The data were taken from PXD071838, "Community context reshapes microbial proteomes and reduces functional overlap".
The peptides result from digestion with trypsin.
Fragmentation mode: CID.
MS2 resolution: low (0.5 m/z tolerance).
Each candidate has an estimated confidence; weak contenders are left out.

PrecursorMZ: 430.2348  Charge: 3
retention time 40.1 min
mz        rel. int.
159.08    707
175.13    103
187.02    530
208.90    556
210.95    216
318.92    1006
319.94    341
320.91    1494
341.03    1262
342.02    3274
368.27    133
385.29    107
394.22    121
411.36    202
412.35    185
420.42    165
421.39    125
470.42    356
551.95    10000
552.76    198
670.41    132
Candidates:
- SVYAVVTGIHDK (90%)
PTMs: none
Elemental formula: C58H93N15O18
Share of listed intensity explained: 55%
Backbone bonds with an ion: 3 of 11
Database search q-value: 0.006
Observed mass: 1287.683 Da
Specificity: one end was not made by the enzyme
Order not fixed by the main ion series: S1-V2, A4-V6, T7-K12
Assignments:
y6+ 670.41
y9++ +AVV 470.42
y10++ +Y 551.95
b2+ +SV 187.02
a2+ 159.08